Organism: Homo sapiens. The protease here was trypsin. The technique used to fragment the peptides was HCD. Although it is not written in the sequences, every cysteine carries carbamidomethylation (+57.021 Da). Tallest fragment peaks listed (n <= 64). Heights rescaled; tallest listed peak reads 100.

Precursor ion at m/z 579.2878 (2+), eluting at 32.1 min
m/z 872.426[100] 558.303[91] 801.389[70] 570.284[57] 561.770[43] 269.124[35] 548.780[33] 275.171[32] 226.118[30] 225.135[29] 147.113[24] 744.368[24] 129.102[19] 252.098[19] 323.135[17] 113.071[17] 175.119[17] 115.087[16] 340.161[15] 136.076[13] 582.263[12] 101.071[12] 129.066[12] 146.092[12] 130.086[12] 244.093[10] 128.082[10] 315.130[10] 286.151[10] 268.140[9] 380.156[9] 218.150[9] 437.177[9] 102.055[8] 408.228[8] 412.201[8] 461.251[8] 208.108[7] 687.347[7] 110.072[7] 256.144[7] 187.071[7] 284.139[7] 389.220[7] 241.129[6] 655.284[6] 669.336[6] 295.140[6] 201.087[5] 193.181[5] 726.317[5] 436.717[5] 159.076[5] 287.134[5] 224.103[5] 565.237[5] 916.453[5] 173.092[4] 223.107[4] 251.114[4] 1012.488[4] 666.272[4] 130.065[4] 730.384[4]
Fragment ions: y1 +K (147.113), y2 +A (218.150), y3 +G (275.171), y4 +W (461.251), y5 +P (558.303), y6 +E (687.347), y7 +G (744.368), y8 +G (801.389), y9 +A (872.426), y9++ (436.717), b2 +QR(cit) (286.151), y1-H2O (129.102), y1-NH3 (130.086), y6-H2O (669.336), y10-NH3 (1012.488), b2-H2O (268.140), b2-NH3 (269.124), b3-NH3 (340.161), b6-H2O (582.263), a1 (101.071), p-H2O++ (570.284), int. AG (129.066), int. GE-CO (159.076), int. GE (187.071), int. GGE (244.093), int. PW-CO (256.144), int. PW (284.139), int. AGGE (315.130), int. PWGA (412.201), imm E (102.055)
Proposed peptide: QR(cit)AGGEPWGAK - 0.99
Modified residues: citrullination on R2
Elemental formula: C50H76N16O16
Theoretical neutral mass: 1156.5625 Da
Source protein: Cell cycle and apoptosis regulator protein 2 (CCAR2, Q8N163)
Residues: 205-215
Precursor neutral mass: 1156.561 Da
Order not shown by the fragments: Q1-R2